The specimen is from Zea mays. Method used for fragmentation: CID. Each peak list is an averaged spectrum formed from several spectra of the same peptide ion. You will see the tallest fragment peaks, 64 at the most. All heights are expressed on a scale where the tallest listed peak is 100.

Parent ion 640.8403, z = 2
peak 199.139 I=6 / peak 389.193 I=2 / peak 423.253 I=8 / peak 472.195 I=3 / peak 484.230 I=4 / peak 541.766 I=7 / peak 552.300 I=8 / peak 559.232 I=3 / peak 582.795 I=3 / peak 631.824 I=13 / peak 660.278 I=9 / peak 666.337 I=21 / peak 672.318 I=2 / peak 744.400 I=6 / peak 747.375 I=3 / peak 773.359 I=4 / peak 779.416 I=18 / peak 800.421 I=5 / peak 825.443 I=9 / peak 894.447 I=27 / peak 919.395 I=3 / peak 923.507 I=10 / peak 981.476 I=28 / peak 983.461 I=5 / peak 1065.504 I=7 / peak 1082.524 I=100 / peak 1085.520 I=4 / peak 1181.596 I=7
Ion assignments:
m/z 199.139: b2
m/z 423.253: y3
m/z 472.195: internal-DINE
m/z 484.230: b5-H2O
m/z 541.766: y9++
m/z 552.300: y4
m/z 582.795: y10-NH3++
m/z 631.824: p-H2O++
m/z 666.337: y5
m/z 779.416: y6
m/z 894.447: y7
m/z 981.476: y8
m/z 1065.504: y9-NH3
m/z 1082.524: y9
m/z 1181.596: y10
What it could be: {"VVTSDINELYK": "near certain, 99%"}
Modifications: none
Molecular formula: C57H93N13O20
Monoisotopic mass: 1279.6660 Da
Explained intensity: 80%
From protein: DNA-directed RNA polymerase subunit beta' (rpoC1, P16024)
Protein positions: 287-297
Order taken from the database: L9-K11